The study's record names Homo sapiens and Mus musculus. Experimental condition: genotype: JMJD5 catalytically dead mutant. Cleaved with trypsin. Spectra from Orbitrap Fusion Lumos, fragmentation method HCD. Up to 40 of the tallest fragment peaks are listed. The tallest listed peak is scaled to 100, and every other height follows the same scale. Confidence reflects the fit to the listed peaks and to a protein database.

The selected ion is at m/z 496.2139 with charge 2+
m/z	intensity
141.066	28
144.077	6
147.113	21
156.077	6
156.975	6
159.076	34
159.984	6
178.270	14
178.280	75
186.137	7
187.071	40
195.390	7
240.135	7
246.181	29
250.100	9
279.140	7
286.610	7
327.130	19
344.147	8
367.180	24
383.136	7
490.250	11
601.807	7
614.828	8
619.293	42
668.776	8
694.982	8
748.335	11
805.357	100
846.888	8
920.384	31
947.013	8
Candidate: ADGEEDEVK
P(correct): 0.99
Mods: none
Elemental formula: C39H62N10O20
Calculated mass: 990.4142 Da
Protein match: Spliceosome associated factor 3, U4/U6 recycling protein (SART3, Q15020)
Position in protein: 22-30
Taxon: Homo sapiens
Interpreted peaks:
141.066	28	?
144.077	6	?
147.113	21	y1
156.077	6	?
156.975	6	?
159.076	34	a2
159.984	6	?
178.270	14	?
178.280	75	?
186.137	7	?
187.071	40	b2
195.390	7	?
240.135	7	?
246.181	29	y2
250.100	9	?
279.140	7	?
286.610	7	?
327.130	19	?
344.147	8	internal-DEV
367.180	24	?
383.136	7	?
490.250	11	y4
601.807	7	?
614.828	8	?
619.293	42	y5
668.776	8	?
694.982	8	?
748.335	11	y6
805.357	100	y7
846.888	8	?
920.384	31	y8
947.013	8	?